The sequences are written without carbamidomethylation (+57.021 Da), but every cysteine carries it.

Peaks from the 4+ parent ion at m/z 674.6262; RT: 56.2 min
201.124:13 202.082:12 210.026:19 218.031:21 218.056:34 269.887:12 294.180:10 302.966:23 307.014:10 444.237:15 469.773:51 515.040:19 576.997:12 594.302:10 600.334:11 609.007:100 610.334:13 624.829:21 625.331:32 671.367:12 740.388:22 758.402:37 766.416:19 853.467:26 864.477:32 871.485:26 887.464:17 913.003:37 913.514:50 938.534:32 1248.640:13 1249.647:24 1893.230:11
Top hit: KADTALASIPPVAEGKAHPPTQILNR
Confidence: high, 90%
Other contenders: n/a
Elemental formula: C119H199N35O36
Theoretical neutral mass: 2694.4817 Da
Mass error: -2.2 ppm
Matched intensity: 54%
Source protein: OTU domain-containing protein 4 (OTUD4, Q01804)
Location: 945-970
Interpreted peaks: 201.12: internal SI, 294.18: internal PPV, 469.77: y8++, 600.33: b6, 609.01: y17+++, 671.37: b7, 740.39: b8-H2O, 758.40: b8, 766.42: y14++, 853.47: b9-H2O, 864.48: y16++, 871.49: b9, 913.00: y17++, 938.53: y8

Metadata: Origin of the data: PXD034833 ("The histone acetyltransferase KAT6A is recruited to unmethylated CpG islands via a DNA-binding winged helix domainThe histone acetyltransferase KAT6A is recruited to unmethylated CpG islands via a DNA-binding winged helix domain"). The sample is from Homo sapiens. Sample conditions: strain: HEK293; material: cells; extract: FLAG immunoprecipitation. Protease for the digest: trypsin. How were the spectra acquired? On Q Exactive HF, using HCD.